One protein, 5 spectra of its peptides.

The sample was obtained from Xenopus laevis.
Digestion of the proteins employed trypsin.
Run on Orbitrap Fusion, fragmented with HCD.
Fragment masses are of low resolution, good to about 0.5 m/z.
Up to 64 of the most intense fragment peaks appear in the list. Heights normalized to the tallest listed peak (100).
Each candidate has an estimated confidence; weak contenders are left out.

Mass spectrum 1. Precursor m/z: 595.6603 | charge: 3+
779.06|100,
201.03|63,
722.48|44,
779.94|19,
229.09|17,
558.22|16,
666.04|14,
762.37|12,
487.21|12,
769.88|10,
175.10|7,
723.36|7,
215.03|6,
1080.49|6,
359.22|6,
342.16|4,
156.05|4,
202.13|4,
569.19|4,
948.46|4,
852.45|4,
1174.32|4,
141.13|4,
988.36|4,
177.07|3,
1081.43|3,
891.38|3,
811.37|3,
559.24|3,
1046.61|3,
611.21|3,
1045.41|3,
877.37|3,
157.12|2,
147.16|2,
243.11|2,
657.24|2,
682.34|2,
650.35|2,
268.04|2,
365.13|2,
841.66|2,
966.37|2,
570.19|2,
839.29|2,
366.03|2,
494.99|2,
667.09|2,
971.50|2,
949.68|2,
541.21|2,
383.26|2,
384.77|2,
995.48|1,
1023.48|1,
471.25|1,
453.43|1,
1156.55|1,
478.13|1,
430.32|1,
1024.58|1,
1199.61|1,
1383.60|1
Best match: DILLREGPEGFAQAIR
Chance of being right: 99%
Peak assignments: 175.10 = y(1)+; 201.03 = a(2)+; 229.09 = b(2)+; 359.22 = y(3)+; 487.21 = y(4)+; 558.22 = y(5)+; 559.24 = y(5)+ 13C; 611.21 = b(5)+; 666.04 = y(12)++; 722.48 = y(13)++; 762.37 = y(7)+; 769.88 = y(14)-H2O++; 779.06 = y(14)++; 877.37 = b(8)-NH3+; 891.38 = y(8)+; 988.36 = y(9)+; 1023.48 = b(9)+; 1045.41 = y(10)+; 1080.49 = b(10)+; 1081.43 = b(10)+ 13C

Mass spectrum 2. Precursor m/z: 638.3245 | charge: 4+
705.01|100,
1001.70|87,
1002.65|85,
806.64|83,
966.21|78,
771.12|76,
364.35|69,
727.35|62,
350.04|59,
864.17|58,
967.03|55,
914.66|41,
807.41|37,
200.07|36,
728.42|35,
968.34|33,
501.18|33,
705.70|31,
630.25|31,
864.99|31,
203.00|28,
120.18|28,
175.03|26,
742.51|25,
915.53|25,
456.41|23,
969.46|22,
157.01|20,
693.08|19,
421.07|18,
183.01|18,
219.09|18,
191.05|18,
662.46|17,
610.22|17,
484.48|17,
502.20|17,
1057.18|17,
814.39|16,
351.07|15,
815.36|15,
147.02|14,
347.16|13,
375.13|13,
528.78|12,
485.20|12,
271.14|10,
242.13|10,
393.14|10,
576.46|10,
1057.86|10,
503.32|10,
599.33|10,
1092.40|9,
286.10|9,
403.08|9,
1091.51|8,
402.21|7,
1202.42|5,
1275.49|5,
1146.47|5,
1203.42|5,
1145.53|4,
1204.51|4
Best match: SDFAQACTDAGVRFIGPSPEVVRK
Chance of being right: 99%
Peak assignments: 147.02 = y(1)+; 175.03 = a(2)+; 203.00 = b(2)+; 286.10 = y(2)-NH3+; 350.04 = b(3)+; 351.07 = b(3)+ 13C; 364.35 = y(6)++; 402.21 = y(3)+; 403.08 = b(4)-H2O+; 421.07 = b(4)+; 456.41 = y(8)++ or y(12)-H2O+++; 501.18 = y(4)+; 576.46 = y(16)+++; 610.22 = y(17)+++; 630.25 = y(5)+; 693.08 = y(12)++; 727.35 = y(6)+; 728.42 = y(6)+ 13C; 742.51 = y(13)++; 771.12 = y(14)++; 806.64 = y(15)++; 814.39 = y(7)+; 864.17 = y(16)++; 914.66 = y(17)++; 966.21 = y(18)++; 968.34 = y(9)+; 969.46 = y(9)+ 13C; 1001.70 = y(19)++; 1202.42 = b(23)++

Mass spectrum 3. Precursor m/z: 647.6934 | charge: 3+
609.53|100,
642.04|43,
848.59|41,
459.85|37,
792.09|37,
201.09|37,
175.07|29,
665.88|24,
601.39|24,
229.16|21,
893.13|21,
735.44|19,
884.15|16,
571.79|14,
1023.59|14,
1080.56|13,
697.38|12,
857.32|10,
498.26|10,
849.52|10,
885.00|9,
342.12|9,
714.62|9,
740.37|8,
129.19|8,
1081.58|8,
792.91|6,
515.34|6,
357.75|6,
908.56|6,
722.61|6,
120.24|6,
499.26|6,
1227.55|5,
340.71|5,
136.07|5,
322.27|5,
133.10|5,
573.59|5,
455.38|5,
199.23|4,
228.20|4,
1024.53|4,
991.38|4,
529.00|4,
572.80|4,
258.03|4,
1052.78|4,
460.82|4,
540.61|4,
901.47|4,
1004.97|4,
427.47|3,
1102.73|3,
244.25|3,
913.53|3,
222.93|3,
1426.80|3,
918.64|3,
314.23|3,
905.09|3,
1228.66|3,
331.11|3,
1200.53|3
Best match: DILLREGPEGFAQAIRR
Chance of being right: 99%
Peak assignments: 175.07 = y(1)+; 201.09 = a(2)+; 229.16 = b(2)+; 322.27 = y(5)++; 331.11 = y(2)+; 342.12 = b(3)+; 357.75 = y(6)++; 455.38 = b(4)+; 459.85 = y(8)++; 498.26 = y(4)-NH3+; 515.34 = y(4)+; 571.79 = y(15)+++; 601.39 = y(11)++; 609.53 = y(16)+++; 642.04 = precursor-H2O+++; 665.88 = y(12)++; 697.38 = y(6)-NH3+; 740.37 = b(6)+ or b(14)-H2O++; 857.32 = y(15)++; 884.15 = b(16)++; 901.47 = y(8)-NH3+; 913.53 = y(16)++; 918.64 = y(8)+; 1023.59 = b(9)+; 1024.53 = b(9)+ 13C; 1080.56 = b(10)+; 1081.58 = b(10)+ 13C; 1227.55 = b(11)+; 1228.66 = b(11)+ 13C; 1426.80 = b(13)+

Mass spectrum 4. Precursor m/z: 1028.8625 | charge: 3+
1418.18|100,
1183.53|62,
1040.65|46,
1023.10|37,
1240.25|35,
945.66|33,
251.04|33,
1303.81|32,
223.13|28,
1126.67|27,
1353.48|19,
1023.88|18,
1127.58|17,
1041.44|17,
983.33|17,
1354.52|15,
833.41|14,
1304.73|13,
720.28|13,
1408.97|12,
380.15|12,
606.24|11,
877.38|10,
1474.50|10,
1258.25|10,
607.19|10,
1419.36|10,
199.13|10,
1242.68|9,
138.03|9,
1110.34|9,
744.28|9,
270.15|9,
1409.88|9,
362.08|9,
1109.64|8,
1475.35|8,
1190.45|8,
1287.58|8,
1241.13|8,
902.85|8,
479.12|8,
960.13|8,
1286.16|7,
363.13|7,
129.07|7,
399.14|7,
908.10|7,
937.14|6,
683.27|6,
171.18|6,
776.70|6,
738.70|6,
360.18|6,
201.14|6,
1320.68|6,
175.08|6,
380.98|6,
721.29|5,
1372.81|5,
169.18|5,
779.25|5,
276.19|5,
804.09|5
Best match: HIEVQILGDKYGNVVHLYERDCSIQR
Chance of being right: 99%
Peak assignments: 175.08 = y(1)+; 223.13 = a(2)+; 251.04 = b(2)+; 362.08 = b(3)-H2O+; 380.15 = b(3)+; 399.14 = y(3)-NH3+; 479.12 = b(4)+; 606.24 = y(5)+; 720.28 = b(6)+; 833.41 = b(7)+ or b(15)++; 877.38 = y(7)+; 945.66 = y(24)+++; 983.33 = y(25)+++; 1023.10 = precursor-H2O+++; 1040.65 = y(17)++; 1126.67 = y(19)++; 1183.53 = y(20)++; 1240.25 = b(21)++; 1303.81 = y(22)++; 1353.48 = y(23)++ or b(12)+; 1418.18 = y(24)++; 1474.50 = y(25)++

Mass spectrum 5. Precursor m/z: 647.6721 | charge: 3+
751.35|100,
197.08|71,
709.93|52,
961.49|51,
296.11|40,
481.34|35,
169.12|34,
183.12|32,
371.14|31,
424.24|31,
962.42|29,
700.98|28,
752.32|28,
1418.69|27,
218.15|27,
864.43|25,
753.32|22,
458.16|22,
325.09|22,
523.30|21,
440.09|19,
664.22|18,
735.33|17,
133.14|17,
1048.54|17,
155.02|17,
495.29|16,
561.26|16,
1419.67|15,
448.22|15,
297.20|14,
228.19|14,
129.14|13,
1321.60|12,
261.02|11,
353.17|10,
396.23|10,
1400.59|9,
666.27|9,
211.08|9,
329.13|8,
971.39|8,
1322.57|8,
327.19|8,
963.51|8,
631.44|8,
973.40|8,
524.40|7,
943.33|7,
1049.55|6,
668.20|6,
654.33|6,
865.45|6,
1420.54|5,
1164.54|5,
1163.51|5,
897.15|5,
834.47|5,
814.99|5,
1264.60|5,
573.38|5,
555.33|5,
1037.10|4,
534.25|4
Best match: AGVPVVPGTDSPISCLTEAK
Chance of being right: 99%
Peak assignments: 129.14 = b(2)+; 211.08 = b(3)-NH3+; 218.15 = y(2)+; 228.19 = b(3)+; 325.09 = b(4)+; 329.13 = y(3)-H2O+; 396.23 = a(5)+; 424.24 = b(5)+; 448.22 = y(4)+; 481.34 = y(9)++; 495.29 = a(6)+; 523.30 = b(6)+; 524.40 = b(6)+ 13C; 561.26 = y(5)+; 573.38 = y(11)-H2O++; 664.22 = y(6)+; 700.98 = y(14)-H2O++; 709.93 = y(14)++; 751.35 = y(7)+; 752.32 = y(7)+ 13C; 864.43 = y(8)+; 865.45 = y(8)+ 13C; 961.49 = y(9)+; 962.42 = y(9)+ 13C; 1048.54 = y(10)+; 1049.55 = y(10)+ 13C; 1163.51 = y(11)+; 1264.60 = y(12)+; 1321.60 = y(13)+; 1322.57 = y(13)+ 13C; 1418.69 = y(14)+; 1419.67 = y(14)+ 13C

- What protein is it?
  Pyruvate carboxylase (LOC108715122, A0A1L8GCZ4).

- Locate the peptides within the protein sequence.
  SDFAQACTDAGVRFIGPSPEVVRK (125-148), AGVPVVPGTDSPISCLTEAK (162-181), HIEVQILGDKYGNVVHLYERDCSIQR (244-269), DILLREGPEGFAQAIR (543-558), DILLREGPEGFAQAIRR (543-559).

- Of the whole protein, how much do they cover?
  Covered residues: 87/1177 (7%).